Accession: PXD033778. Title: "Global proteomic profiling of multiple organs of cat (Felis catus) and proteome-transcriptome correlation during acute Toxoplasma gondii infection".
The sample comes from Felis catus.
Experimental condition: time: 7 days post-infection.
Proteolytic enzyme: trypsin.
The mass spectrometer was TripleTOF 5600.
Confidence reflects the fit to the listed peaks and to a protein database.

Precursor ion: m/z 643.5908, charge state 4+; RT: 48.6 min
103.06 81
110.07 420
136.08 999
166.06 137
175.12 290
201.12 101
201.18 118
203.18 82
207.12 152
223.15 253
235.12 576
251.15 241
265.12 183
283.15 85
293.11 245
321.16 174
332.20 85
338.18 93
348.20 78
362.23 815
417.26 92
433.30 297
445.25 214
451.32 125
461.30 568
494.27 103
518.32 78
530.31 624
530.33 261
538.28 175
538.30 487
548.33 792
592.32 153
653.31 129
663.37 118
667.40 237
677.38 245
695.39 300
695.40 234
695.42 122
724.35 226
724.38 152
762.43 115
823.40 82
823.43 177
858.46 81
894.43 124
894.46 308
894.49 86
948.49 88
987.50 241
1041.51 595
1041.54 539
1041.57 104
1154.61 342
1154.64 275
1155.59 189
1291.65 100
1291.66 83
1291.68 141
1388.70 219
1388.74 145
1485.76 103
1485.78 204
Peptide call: (itraq8)-GVSFYEVPPHLFAVADTVYR
P(correct): 0.99
Modified residues: an iTRAQ 8-plex tag on the N-terminus
Molecular formula: C115[13C]7H179N28[15N]O32
Calculated monoisotopic mass: 2570.3476 Da
Matched intensity: 66%
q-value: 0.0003
Protein's organism: Felis catus
Measured neutral mass: 2570.334 Da
Order not fixed by the main ion series: A15-D16, T17-V18
Fragment ions: 175.12 y1+, 338.18 y2+, 538.30 y4+, 724.35 y6+, 823.43 y7+, 894.46 y8+, 1041.54 y9+, 1154.61 y10+, 1291.68 y11+, 1388.74 y12+, 1485.78 y13+, 362.23 b1+, 461.30 b2+, 548.33 b3+, 695.40 b4+, 858.46 b5+, 987.50 b6+, 321.16 y2-NH3+, 530.33 b3-H2O+, 677.38 b4-H2O+, 433.30 a2+, 201.12 int(TV), 223.15 int(HL-CO), 235.12 int(PH), 251.15 int(HL), 265.12 int(YE-CO), 293.11 int(YE), 332.20 int(LFA), 445.25 int(PPHL), 592.32 int(PPHLF), 110.07 imm(H), 136.08 imm(Y)